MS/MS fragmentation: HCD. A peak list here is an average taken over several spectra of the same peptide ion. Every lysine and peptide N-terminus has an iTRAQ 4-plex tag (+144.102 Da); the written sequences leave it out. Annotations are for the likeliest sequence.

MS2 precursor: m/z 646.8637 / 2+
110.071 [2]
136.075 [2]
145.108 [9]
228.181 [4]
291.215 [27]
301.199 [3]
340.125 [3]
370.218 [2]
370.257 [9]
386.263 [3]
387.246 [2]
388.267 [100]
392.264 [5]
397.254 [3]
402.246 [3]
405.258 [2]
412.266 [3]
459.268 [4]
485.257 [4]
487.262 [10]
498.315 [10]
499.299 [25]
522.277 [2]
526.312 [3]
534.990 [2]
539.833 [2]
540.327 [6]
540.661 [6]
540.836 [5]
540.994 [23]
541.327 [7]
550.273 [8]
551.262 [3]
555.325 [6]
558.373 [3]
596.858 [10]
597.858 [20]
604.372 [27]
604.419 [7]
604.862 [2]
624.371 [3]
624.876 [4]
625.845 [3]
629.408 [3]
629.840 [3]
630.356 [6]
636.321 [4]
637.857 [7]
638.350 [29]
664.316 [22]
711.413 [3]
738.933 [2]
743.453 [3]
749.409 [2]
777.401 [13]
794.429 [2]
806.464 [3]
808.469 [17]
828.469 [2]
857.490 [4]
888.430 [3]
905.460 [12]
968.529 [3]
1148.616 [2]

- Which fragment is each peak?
  291.215 y(1) +K
388.267 y(2) +P
629.408 y(4) +IQ
743.453 y(5) +N
857.490 y(6) +N
550.273 b(3) +YQN
664.316 b(4) +N
777.401 b(5) +I
905.460 b(6) +Q
370.257 y(2)-18
498.315 y(3)-18
499.299 y(3)-17
968.529 y(7)-17
888.430 b(6)-17
522.277 a(3)
636.321 a(4)
749.409 a(5)
637.857 p-18^2
638.350 p-17^2
136.075 imm(Y)
145.108 whole tag

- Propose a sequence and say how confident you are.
  1. YQNNIQPK, 99%

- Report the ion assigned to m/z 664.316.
  m/z 664.316: b(4), the first 4 residues (YQNN), charge 1+.